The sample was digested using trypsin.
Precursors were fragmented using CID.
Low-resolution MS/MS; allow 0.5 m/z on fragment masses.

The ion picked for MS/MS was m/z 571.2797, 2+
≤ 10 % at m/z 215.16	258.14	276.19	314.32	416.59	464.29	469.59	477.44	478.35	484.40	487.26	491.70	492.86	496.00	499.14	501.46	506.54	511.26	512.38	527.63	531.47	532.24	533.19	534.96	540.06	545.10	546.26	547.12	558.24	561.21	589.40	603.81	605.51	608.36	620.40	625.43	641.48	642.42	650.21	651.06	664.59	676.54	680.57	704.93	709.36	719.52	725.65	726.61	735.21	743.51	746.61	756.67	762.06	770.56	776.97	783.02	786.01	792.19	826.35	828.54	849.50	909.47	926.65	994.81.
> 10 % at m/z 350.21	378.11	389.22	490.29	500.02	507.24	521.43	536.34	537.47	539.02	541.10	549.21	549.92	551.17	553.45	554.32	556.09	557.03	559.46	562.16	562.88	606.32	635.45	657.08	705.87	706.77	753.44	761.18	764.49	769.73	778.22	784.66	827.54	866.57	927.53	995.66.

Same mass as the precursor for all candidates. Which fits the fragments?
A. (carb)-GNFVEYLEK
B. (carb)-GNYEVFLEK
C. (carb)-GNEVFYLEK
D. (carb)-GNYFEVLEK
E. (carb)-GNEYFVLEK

Best fit: B
Compare the matched b and y ions: 9 for A, 15 for B, 10 for C, 11 for D and 11 for E.

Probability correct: 85%
Ion assignments: 562.16 is precursor-H2O²⁺, 764.49 is y6, 635.45 is y5, 536.34 is y4, 507.24 is b4, 927.53 is y7, 606.32 is b5, 490.29 is b4-NH3, 350.21 is a3, 389.22 is y3, 866.57 is b7, 521.43 is y8²⁺, 378.11 is b3, 753.44 is b6, 537.47 is y4 iso1, 215.16 is b2, 276.19 is y2, 849.50 is b7-NH3